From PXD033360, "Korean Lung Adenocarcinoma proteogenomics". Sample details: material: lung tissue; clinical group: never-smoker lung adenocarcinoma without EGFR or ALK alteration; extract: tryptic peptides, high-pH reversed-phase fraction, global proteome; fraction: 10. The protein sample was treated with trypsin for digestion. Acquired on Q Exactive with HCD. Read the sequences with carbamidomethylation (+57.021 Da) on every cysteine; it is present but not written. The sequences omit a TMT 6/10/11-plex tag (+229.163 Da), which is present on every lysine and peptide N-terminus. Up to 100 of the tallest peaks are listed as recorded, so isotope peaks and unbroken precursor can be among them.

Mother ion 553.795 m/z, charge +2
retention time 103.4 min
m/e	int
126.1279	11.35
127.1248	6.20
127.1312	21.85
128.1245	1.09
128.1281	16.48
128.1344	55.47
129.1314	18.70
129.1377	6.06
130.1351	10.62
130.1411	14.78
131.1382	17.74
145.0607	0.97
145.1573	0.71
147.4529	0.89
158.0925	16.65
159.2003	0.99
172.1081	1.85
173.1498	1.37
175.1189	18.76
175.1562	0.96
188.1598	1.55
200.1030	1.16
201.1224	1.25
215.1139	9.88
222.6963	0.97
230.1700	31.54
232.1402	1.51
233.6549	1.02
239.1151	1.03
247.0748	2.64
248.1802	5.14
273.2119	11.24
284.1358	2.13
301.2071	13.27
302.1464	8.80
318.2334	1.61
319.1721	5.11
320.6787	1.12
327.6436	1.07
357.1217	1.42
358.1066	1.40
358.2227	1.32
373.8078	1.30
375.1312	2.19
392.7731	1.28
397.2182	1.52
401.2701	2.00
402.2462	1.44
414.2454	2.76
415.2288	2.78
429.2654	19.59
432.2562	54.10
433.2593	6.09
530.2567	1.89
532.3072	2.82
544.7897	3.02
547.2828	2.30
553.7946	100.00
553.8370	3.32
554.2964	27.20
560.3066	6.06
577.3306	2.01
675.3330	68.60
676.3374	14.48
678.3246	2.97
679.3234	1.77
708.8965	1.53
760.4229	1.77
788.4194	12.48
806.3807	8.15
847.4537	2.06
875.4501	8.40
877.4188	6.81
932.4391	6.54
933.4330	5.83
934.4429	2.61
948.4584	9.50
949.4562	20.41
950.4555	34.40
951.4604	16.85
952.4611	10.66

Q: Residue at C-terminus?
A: R, that is, arginine.

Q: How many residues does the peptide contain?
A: 8 residues.

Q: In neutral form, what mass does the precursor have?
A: By the relation M = (m/z − 1.00728) × 2, M is 1105.575 Da.

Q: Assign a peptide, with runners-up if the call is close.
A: AQMDLSGR
P(correct): 99%
Not ruled out: none close

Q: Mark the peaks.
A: y1 (175.1189), y2 (232.1402), y3 (319.1721), y4 (432.2562), y5 (547.2828), y6 (678.3246), y7 (806.3807), b1 (301.2071), b2 (429.2654), b3 (560.3066), b4 (675.3330), b5 (788.4194), b6 (875.4501), y1-NH3 (158.0925), y2-NH3 (215.1139), y3-NH3 (302.1464), y4-H2O (414.2454), y4-NH3 (415.2288), y5-NH3 (530.2567), a1 (273.2119), a2 (401.2701), a3 (532.3072), a5 (760.4229), a6 (847.4537), prec-H2O++ (544.7897), prec++ (553.7946), int SG (145.0607), int LS (201.1224), int MD (247.0748), int QMD (375.1312), intact tag (230.1700), reporter ion (126.1279), reporter ion (127.1248), reporter ion (127.1312), reporter ion (128.1245), reporter ion (128.1281), reporter ion (128.1344), reporter ion (129.1314), reporter ion (129.1377), reporter ion (130.1351), reporter ion (130.1411), reporter ion (131.1382), y4 isotope (433.2593), prec++ isotope (554.2964), b4 isotope (676.3374), y6 isotope (679.3234)

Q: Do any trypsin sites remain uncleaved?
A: None present.